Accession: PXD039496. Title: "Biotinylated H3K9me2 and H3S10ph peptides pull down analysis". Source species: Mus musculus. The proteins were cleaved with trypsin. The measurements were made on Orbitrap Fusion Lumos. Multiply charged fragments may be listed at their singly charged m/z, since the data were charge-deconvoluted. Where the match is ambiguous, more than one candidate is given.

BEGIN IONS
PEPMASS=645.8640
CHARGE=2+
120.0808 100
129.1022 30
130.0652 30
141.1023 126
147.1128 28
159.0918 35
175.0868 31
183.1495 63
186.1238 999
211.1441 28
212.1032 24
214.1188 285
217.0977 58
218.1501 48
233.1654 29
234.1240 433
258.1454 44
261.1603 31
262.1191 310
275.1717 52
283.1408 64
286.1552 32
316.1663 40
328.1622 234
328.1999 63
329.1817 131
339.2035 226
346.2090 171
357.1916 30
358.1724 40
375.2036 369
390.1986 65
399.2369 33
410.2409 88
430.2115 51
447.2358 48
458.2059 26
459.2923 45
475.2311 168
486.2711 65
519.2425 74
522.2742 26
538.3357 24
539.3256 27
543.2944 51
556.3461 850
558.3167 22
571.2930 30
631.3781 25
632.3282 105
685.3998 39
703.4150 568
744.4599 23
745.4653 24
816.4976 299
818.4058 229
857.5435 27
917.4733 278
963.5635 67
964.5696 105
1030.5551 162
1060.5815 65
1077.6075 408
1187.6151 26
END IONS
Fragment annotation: 120.0808: imm. F, 129.1022: y1-18, 147.1128: y1, 183.1495: int. PI-28, 186.1238: a2, 211.1441: int. PI, 214.1188: b2, 218.1501: y2, 233.1654: int. FL-28, 234.1240: int. NF-28, 261.1603: int. FL, 262.1191: int. NF, 328.1622: b3, 328.1999: y3-18, 329.1817: y3-17, 339.2035: int. PIQ, 346.2090: y3, 375.2036: int. NFL, 410.2409: int. PIQA, 447.2358: a4, 458.2059: b4-17, 459.2923: y4, 475.2311: b4, 486.2711: int. FPIQ, 522.2742: int. NFLF, 556.3461: y5, 571.2930: b5-17, 703.4150: y6, 816.4976: y7, 963.5635: y8, 1060.5815: y9-17, 1077.6075: y9
Possible peptides:
  [Carbamidomethyl]-GVNFLFPIQAK (65%)
Measured neutral mass: 1289.713 Da